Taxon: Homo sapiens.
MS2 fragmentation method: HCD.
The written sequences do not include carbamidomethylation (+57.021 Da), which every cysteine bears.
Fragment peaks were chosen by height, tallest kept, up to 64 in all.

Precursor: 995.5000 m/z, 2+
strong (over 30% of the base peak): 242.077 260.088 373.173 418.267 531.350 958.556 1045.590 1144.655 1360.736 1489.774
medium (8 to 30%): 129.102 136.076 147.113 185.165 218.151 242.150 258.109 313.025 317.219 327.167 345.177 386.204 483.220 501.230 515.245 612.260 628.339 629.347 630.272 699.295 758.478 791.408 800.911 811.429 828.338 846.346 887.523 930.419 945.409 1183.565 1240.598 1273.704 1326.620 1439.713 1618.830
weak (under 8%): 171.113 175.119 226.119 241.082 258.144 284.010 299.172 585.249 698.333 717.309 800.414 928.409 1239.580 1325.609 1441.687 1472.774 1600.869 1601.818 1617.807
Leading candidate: DSGLQESEVSAENILTVAK (very high)
Modified residues: none | Chemical formula: C83H140N22O34 | Theoretical neutral mass: 1988.9902 Da | Precursor error: -2.4 ppm | Bond coverage: 15 of 18 | From protein: WASH complex subunit 3 (WASHC3, Q9Y3C0) | Organism: Homo sapiens | Precursor neutral mass: 1988.985 Da | Residues the ladder does not order: D1-G3, N13-I14
Peak assignments: 147.113 y1; 218.151 y2; 317.219 y3; 418.267 y4; 531.350 y5; 758.478 y7; 887.523 y8; 958.556 y9; 1045.590 y10; 1144.655 y11; 1273.704 y12; 1360.736 y13; 1489.774 y14; 260.088 b3; 373.173 b4; 501.230 b5; 630.272 b6; 717.309 b7; 846.346 b8; 945.409 b9; 129.102 y1-H2O; 800.414 y15-H2O++; 800.911 y15-NH3++; 242.077 b3-H2O; 483.220 b5-H2O; 612.260 b6-H2O; 699.295 b7-H2O; 828.338 b8-H2O; 345.177 a4; 171.113 internal GL; 242.150 internal LQ; 258.109 internal QE; 258.144 internal SGL; 299.172 internal GLQ; 386.204 internal SGLQ